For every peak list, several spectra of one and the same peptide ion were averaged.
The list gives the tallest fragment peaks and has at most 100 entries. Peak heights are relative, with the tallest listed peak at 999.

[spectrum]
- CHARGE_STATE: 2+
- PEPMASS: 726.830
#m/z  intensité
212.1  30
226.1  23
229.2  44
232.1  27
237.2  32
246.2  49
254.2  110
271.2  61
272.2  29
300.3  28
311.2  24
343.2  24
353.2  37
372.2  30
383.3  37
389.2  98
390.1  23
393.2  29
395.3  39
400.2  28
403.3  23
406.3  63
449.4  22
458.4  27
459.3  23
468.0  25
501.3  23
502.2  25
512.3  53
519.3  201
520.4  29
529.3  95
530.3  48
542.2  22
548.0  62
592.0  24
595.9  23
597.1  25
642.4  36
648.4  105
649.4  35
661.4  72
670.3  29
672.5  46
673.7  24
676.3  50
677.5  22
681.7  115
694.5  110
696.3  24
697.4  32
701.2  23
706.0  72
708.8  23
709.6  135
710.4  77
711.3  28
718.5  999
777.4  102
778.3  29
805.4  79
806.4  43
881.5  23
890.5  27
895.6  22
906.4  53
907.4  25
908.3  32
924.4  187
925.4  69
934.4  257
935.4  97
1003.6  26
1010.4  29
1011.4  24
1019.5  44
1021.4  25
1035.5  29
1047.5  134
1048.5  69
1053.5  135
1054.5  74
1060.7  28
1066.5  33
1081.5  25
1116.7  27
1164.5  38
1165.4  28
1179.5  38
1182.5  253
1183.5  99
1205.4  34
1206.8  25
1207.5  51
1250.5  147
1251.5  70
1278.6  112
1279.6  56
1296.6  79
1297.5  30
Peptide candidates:
  NREEFEEIC[Carbamidomethyl]AR [firm, 99%]
Chemical formula: C59H93N19O22S; Calculated monoisotopic mass: 1451.6463 Da; Bonds covered: 9 of 10; Protein's organism: Escherichia coli; Order taken from the database: N1-R2
Annotated peaks:
m/z 246.2: y2
m/z 406.3: y3
m/z 519.3: y4
m/z 648.4: y5
m/z 777.4: y6
m/z 924.4: y7
m/z 1053.5: y8
m/z 1182.5: y9
m/z 271.2: b2
m/z 400.2: b3
m/z 529.3: b4
m/z 676.3: b5
m/z 805.4: b6
m/z 934.4: b7
m/z 1047.5: b8
m/z 1207.5: b9
m/z 1278.6: b10
m/z 229.2: y2-NH3
m/z 1035.5: y8-H2O
m/z 1164.5: y9-H2O
m/z 254.2: b2-NH3
m/z 383.3: b3-NH3
m/z 512.3: b4-NH3
m/z 372.2: a3
m/z 1019.5: a8
m/z 1179.5: a9
m/z 1250.5: a10
m/z 389.2: y3-NH3 or y6²⁺
m/z 520.4: y4 M+1
m/z 649.4: y5 M+1
m/z 677.5: b5 M+1
m/z 778.3: y6 M+1
m/z 806.4: b6 M+1
m/z 925.4: y7 M+1
m/z 935.4: b7 M+1
m/z 1048.5: b8 M+1
m/z 1054.5: y8 M+1
m/z 1165.4: y9-H2O M+1
m/z 1183.5: y9 M+1
m/z 1279.6: b10 M+1

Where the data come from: Sample from Escherichia coli. The peptide ions were fragmented by HCD. Fragment m/z values are accurate only to about 0.5.